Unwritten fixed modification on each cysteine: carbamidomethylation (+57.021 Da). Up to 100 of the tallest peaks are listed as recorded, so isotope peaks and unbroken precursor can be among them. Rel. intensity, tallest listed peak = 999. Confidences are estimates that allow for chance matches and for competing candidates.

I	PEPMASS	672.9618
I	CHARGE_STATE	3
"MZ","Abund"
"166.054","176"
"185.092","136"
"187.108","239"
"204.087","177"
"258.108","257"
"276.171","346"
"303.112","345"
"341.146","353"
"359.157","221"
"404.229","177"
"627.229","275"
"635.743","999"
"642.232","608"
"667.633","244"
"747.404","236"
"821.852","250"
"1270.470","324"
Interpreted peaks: 166.054: y1 | 303.112: y2 | 642.232: y5 | 1270.470: y11 | 635.743: y11²⁺ | 276.171: b2 | 404.229: b3 | 747.404: b6 | 627.229: y11-NH3²⁺ | 185.092: int(PS) | 258.108: int(QE) | 341.146: int(QET-H2O) | 359.157: int(QET)
Peptide call: FKQETLPSNSNESHDHM(+15.99) (prob. 0.90)
Elemental formula: C83H125N25O32S | Calculated mass: 2015.8643 Da | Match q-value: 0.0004 | Source protein: Osteopontin (Spp1, P10923) | Position in protein: 68-84 | Organism: Mus musculus | Measured neutral mass: 2015.864 Da

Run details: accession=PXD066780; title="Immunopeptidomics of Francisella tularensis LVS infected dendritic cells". The samples were not digested with a protease. For these measurements the instrument was Q Exactive.